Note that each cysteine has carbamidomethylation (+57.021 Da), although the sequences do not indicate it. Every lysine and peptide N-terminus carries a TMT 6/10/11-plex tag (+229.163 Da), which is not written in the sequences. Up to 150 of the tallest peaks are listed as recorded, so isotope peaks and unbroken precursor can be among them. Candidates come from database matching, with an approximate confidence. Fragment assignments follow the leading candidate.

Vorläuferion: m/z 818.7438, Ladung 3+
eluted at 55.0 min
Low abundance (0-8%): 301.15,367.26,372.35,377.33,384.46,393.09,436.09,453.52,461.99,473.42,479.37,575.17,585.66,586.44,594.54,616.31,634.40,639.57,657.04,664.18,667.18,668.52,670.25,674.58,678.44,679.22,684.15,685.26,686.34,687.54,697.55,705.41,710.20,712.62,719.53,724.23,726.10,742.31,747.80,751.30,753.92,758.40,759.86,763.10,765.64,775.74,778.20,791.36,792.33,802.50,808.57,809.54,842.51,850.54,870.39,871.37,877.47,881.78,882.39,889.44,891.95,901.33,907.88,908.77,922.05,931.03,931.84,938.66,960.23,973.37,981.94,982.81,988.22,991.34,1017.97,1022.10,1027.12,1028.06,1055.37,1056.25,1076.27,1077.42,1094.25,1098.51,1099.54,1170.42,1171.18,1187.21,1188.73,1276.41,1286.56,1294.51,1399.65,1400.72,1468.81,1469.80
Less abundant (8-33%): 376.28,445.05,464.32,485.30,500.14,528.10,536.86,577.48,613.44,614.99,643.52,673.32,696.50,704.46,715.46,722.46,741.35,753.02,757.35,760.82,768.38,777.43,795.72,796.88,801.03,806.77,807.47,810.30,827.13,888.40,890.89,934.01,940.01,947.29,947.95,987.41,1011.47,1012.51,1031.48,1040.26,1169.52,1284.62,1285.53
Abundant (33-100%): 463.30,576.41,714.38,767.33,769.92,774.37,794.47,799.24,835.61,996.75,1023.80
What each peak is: 376.28 is y1; 463.30 is y2; 576.41 is y3; 704.46 is y4; 888.40 is y6; 445.05 is y6²⁺; 1285.53 is y9; 643.52 is y9²⁺; 722.46 is y11²⁺; 835.61 is y13²⁺; 301.15 is b1; 485.30 is b3; 613.44 is b4; 714.38 is b5; 1011.47 is b8; 1098.51 is b9; 1169.52 is b10; 1284.62 is b11; 1399.65 is b12; 940.01 is b16²⁺; 996.75 is b17²⁺; 1040.26 is b18²⁺; 536.86 is y8-H3PO4²⁺; 673.32 is y11-H3PO4²⁺; 696.50 is b5-H2O; 827.13 is b15-H3PO4²⁺; 890.89 is b16-H3PO4²⁺; 947.95 is b17-H3PO4²⁺; 987.41 is b17-H2O²⁺; 377.33 is y1 iso1; 464.32 is y2 iso1; 577.48 is y3 iso1; 697.55 is b5-H2O iso1; 705.41 is y4 iso1; 715.46 is b5 iso1; 889.44 is y6 iso1; 1012.51 is b8 iso1; 1099.54 is b9 iso1; 1170.42 is b10 iso1; 1286.56 is y9 iso1
ID: AALQTAPESADDS(ph)PSQLSK
Certainty: probable
Modified residues: phosphorylation on S13 | Share of listed intensity explained: 42% | Backbone bonds with an ion: 15 of 18 | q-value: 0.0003 | Source protein: Forkhead box protein O3 (FOXO3, O43524) | Residues whose order the peaks leave open: A2-L3, P7-E8, P14-S15

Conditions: Sample origin: Homo sapiens. The digesting enzyme was trypsin. Instrument: Orbitrap Fusion Lumos, CID. Fragments were measured at unit resolution, so match them within 0.5 m/z.